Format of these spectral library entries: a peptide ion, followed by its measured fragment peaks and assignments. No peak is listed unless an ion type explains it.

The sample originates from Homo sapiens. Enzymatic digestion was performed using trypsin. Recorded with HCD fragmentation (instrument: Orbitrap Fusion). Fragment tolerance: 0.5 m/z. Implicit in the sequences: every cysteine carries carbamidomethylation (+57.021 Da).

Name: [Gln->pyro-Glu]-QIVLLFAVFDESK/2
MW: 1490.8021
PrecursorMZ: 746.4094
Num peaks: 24
120.05 13 F immonium
129.04 6 y1-H2O
147.08 11 y1
234.20 10 y2
324.21 47 b3
363.17 11 y3
409.36 26 a4
437.23 100 b4
438.30 15 b4 13C
478.20 17 y4
550.34 42 b5
551.45 11 b5 13C
625.32 39 y5
697.40 15 b6
698.53 7 b6 13C
724.38 25 y6
725.36 12 y6 13C
795.49 56 y7
796.40 17 y7 13C
942.49 94 y8
943.47 42 y8 13C
1055.53 33 y9
1056.54 18 y9 13C
1168.67 9 y10
Chance of being right: 99%

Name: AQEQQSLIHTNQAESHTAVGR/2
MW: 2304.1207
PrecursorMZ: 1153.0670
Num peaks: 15
402.45 29 y4
503.26 24 y5
710.47 100 y7-NH3
711.51 38 y7-NH3 13C
727.58 69 y7
880.47 25 b8-H2O
898.45 37 b8
989.22 88 y18 2+
1035.58 40 b9
1053.77 57 y19 2+
1169.67 40 y11
1270.63 36 y12
1271.77 25 y12 13C
1407.77 90 y13
1408.76 58 y13 13C
Chance of being right: 99%

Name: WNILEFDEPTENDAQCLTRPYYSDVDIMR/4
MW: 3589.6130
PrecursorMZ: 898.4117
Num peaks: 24
136.03 10 Y immonium
159.16 14 W immonium
301.11 35 b2
414.36 21 b3
419.24 10 y3
527.21 14 b4
633.42 10 y5
656.38 18 b5
758.48 24 y12 2+
815.16 19 y13 2+
835.48 11 y7
849.04 100 y21 3+
895.15 62 y14 2+
918.53 12 b7
959.26 48 y15 2+
994.79 51 y16 2+
1047.52 21 b8
1048.57 14 b8 13C
1052.29 44 y17 2+
1109.36 75 y18 2+
1173.83 26 y19 2+
1224.23 18 y20 2+
1258.76 12 y10
1272.84 27 y21 2+
Chance of being right: 99%